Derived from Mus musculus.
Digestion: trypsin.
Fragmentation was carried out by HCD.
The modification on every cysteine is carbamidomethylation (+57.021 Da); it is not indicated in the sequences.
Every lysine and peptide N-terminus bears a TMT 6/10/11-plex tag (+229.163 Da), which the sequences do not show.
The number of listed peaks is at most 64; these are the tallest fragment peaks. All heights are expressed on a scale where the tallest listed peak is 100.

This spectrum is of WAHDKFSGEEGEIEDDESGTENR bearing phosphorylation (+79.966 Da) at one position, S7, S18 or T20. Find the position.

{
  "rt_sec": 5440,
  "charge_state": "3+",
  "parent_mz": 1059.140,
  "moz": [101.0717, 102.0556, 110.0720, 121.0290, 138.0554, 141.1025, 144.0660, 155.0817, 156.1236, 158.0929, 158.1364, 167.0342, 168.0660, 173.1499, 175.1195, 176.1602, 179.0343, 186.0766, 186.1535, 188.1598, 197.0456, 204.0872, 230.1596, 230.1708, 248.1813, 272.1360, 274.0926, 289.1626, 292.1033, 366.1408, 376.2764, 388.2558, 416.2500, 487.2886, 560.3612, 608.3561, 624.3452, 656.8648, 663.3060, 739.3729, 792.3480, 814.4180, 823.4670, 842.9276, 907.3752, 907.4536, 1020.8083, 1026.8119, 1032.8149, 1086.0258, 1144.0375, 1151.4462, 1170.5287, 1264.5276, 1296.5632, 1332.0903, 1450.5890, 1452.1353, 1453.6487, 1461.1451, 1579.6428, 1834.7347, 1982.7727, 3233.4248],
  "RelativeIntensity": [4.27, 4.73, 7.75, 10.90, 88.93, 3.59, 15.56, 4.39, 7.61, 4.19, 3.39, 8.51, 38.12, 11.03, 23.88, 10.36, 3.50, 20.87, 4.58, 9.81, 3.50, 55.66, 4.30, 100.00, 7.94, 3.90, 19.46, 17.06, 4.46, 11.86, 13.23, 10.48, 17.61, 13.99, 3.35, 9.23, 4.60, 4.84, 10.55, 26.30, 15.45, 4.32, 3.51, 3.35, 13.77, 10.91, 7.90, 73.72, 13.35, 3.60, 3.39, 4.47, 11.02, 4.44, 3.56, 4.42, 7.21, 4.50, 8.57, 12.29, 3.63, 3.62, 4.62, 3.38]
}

The modification is placed on S7, which gives WAHDKFS(ph)GEEGEIEDDESGTENR. Looking at y(6) at 663.3060, y(7) at 792.3480 and y(8) at 907.3752, the match is with S7, not with S18. What is seen for y(6) at 663.3060, y(7) at 792.3480 and y(8) at 907.3752 fits S7 and does not fit T20.

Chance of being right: 0.99
Annotated peaks: 175.1195 is y(1) +R; 289.1626 is y(2) +N; 663.3060 is y(6); 792.3480 is y(7) +E; 907.3752 is y(8) +D; 1151.4462 is y(10) +ED; 1264.5276 is y(11) +I; 1450.5890 is y(13) +GE; 1579.6428 is y(14) +E; 416.2500 is b(1) +W; 487.2886 is b(2) +A; 624.3452 is b(3) +H; 739.3729 is b(4) +D; 158.0929 is y(1)-NH3; 272.1360 is y(2)-NH3; 1834.7347 is y(17)-H3PO4; 656.8648 is b(7)-H3PO4²⁺; 814.4180 is b(10)-H3PO4²⁺; 842.9276 is b(11)-H3PO4²⁺; 907.4536 is b(12)-H3PO4²⁺; 1086.0258 is b(15)-H3PO4²⁺; 388.2558 is a(1); 102.0556 is immonium E; 110.0720 is immonium H; 230.1708 is intact tag